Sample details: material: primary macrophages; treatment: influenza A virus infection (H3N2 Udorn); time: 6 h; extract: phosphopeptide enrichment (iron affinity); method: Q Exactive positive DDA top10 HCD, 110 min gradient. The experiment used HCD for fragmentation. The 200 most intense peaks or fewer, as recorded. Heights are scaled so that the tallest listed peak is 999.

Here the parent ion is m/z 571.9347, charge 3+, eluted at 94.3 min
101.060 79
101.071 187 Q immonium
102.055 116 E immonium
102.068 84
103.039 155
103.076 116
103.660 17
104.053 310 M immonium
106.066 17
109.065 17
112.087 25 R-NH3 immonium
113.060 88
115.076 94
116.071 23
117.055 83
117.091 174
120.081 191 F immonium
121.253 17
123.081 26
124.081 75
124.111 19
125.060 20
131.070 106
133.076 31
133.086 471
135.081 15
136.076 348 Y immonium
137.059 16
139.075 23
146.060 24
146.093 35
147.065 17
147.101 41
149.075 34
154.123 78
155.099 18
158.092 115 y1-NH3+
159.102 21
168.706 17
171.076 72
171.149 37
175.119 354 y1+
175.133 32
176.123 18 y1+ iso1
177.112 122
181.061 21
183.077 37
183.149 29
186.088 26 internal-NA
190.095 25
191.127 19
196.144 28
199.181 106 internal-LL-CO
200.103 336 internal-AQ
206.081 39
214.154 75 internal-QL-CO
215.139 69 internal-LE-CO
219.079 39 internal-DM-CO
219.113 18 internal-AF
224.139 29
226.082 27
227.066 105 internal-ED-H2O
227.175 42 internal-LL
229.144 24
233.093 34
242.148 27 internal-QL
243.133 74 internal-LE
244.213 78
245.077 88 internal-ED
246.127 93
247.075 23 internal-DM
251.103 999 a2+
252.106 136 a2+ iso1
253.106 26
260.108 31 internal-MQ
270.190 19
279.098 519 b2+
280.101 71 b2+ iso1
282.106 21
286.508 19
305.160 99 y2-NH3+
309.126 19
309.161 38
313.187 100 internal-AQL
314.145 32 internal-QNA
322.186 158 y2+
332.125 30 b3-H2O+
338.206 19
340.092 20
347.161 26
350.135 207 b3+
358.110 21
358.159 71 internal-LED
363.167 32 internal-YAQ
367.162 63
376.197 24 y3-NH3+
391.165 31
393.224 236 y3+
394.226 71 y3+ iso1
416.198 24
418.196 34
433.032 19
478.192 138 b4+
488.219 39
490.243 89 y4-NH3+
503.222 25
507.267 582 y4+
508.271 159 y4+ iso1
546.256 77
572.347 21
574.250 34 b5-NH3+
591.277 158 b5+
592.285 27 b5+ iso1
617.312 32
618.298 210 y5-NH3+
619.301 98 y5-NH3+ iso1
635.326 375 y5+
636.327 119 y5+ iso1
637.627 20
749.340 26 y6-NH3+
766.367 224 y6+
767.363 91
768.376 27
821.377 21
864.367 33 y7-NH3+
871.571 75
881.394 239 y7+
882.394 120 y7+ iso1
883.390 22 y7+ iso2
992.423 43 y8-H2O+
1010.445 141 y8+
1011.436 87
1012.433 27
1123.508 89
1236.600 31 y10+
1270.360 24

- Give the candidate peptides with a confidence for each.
  - DYAQLLEDMQNAFR - 99%

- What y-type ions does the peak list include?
  y1, y2, y3, y4, y5, y6, y7, y8 and y10.

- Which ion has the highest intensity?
  m/z: 251.103 | Ion: a2+ | Description: the first 2 residues (DY), charge 1+, minus CO

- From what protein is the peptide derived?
  V-type proton ATPase catalytic subunit A (ATP6V1A, P38606), residues 600 to 613.